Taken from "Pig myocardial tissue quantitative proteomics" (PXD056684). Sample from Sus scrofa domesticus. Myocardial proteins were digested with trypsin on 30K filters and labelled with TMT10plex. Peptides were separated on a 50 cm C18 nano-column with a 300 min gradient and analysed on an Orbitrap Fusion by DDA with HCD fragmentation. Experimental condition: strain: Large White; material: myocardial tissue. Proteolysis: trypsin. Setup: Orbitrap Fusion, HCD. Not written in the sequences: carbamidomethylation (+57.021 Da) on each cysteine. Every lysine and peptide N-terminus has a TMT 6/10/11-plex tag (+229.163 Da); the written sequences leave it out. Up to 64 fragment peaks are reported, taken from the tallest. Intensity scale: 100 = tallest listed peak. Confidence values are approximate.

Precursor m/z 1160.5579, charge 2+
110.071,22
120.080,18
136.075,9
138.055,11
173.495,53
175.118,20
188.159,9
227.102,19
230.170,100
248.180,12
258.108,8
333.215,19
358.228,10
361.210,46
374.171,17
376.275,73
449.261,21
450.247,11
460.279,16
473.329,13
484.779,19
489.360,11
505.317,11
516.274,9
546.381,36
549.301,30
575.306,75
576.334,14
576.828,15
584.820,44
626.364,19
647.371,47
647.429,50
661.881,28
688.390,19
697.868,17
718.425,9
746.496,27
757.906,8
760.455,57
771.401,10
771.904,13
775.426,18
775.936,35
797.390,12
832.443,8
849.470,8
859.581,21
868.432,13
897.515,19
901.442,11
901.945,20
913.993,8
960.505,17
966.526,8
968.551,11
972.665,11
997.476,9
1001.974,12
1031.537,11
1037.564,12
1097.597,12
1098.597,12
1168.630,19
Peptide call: MVDLSGQAYEEAFAEFQR
Match probability: 99%
Modifications: only the fixed ones
Formula: C100[13C]4H155N24[15N]O33S
Monoisotopic mass: 2319.1044 Da
Matched intensity: 30%
Bonds covered: 13 of 17
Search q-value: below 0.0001
Measured neutral mass: 2319.101 Da
Order taken from the database: Y9-E10, F13-E15, F16-Q17
Peak assignments:
Imm-F: 120.080
Imm-Y: 136.075
y1: 175.118
tag ion: 230.170
a1: 333.215
b1: 361.210
y3: 450.247
b2: 460.279
b3: 575.306
b4: 688.390
b5: 775.426
y6: 797.390
b6: 832.443
y7: 868.432
b7: 960.505
y8: 997.476
b8: 1031.537